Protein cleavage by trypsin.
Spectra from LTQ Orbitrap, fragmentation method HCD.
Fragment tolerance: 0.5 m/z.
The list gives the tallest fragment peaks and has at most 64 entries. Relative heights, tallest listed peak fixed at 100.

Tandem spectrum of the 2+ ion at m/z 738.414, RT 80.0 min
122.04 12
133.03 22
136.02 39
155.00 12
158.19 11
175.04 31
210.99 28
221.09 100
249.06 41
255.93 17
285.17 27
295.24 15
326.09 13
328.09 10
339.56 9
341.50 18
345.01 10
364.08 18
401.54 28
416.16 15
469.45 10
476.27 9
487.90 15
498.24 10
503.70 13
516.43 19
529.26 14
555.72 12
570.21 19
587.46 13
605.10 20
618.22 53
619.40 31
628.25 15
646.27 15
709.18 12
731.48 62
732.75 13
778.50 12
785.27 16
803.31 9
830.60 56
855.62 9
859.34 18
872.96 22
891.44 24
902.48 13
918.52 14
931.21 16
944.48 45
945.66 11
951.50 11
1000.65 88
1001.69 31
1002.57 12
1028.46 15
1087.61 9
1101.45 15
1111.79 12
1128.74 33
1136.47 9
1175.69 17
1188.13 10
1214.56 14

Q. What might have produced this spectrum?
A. TFVQGLVISGEAVR (0.99)

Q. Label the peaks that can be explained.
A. a2+ = 221.09, y10+ = 1000.65, y7+ = 731.48, y8+ = 830.60, y6+ = 618.22, b2+ = 249.06, y11+ = 1128.74, y1+ = 175.04, y10+ iso1 = 1001.69, b5-NH3+ = 516.43, b6+ = 646.27, y1-NH3+ = 158.19, b4+ = 476.27